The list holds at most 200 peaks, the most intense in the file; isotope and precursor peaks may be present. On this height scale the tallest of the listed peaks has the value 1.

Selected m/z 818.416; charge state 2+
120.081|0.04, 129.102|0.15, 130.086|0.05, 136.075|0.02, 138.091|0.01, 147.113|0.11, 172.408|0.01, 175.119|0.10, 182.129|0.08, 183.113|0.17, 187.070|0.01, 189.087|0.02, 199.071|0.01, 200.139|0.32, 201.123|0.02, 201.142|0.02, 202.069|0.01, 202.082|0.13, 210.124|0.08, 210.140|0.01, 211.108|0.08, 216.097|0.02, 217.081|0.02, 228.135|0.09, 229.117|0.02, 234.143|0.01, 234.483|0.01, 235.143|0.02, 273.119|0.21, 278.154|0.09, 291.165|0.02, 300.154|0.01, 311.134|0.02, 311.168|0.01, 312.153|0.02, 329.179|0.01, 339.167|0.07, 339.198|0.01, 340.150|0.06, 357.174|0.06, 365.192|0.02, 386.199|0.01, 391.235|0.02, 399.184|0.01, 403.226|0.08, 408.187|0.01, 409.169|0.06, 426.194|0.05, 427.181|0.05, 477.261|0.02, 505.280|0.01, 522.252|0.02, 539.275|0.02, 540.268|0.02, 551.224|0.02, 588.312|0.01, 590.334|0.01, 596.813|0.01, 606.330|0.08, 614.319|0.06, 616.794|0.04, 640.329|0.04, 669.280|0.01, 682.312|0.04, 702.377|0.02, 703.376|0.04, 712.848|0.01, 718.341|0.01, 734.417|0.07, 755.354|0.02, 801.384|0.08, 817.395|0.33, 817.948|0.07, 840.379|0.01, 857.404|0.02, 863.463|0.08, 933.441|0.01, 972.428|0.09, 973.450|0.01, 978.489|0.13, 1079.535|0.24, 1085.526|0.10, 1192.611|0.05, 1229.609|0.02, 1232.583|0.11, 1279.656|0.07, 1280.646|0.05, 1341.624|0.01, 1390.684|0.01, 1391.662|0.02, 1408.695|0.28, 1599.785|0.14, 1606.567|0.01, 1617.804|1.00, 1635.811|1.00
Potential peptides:
  QVESLTDEKTNLMK	99%
Elemental formula: C68H118N18O26S
Calculated mass: 1634.8185 Da
Cleavages seen: 12 of 13
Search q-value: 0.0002
Source protein: Uncharacterized protein (NEMVEDRAFT_v1g220404, A7T0F6)
Position in protein: 33-46
Organism: Nematostella vectensis
Residues the ladder does not order: Q1-V2
Assignments:
* 147.113 = y1
* 278.154 = y2
* 391.235 = y3
* 505.280 = y4
* 606.330 = y5
* 734.417 = y6
* 863.463 = y7
* 978.489 = y8
* 1079.535 = y9
* 540.268 = y9++
* 1192.611 = y10
* 596.813 = y10++
* 1279.656 = y11
* 640.329 = y11++
* 1408.695 = y12
* 228.135 = b2
* 357.174 = b3
* 129.102 = y1-H2O
* 130.086 = y1-NH3
* 588.312 = y5-H2O
* 1390.684 = y12-H2O
* 1391.662 = y12-NH3
* 210.124 = b2-H2O
* 211.108 = b2-NH3
* 339.167 = b3-H2O
* 340.150 = b3-NH3
* 426.194 = b4-H2O
* 427.181 = b4-NH3
* 539.275 = b5-H2O
* 755.354 = b7-H2O
* 1341.624 = b12-NH3
* 200.139 = a2
* 329.179 = a3
* 1635.811 = parent
* 201.142 = a2 M+1

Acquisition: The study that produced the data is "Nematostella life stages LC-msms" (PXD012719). Biological source: Nematostella vectensis. The digest was prepared with trypsin. Instrument of acquisition: Q Exactive. Fragment peaks have been charge-reduced to 1+ wherever their charge could be determined.